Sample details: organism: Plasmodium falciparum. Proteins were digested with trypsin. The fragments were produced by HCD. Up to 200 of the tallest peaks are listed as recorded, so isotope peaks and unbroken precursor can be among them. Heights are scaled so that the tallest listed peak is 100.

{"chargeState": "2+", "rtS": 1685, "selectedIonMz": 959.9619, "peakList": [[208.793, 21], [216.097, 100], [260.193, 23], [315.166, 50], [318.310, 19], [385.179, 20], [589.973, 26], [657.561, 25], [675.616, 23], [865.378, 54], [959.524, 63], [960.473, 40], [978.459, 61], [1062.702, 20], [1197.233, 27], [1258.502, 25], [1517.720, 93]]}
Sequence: TNVSPTNNIIEC[+57.0215]NSDLK - 90%
PTMs: carbamidomethylation on C12
Formula: C78H131N23O31S
Mass error: -0.5 ppm
Explained intensity: 58%
Bonds covered: 6 of 16
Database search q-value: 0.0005
Observed mass: 1917.909 Da
Order taken from the database: T1-N2, P5-I9, E11-D15, L16-K17
Annotated peaks: b2 216.10 | y2 260.19 | b3 315.17 | b4-NH3 385.18 | y7 865.38 | y8 978.46 | y13 1517.72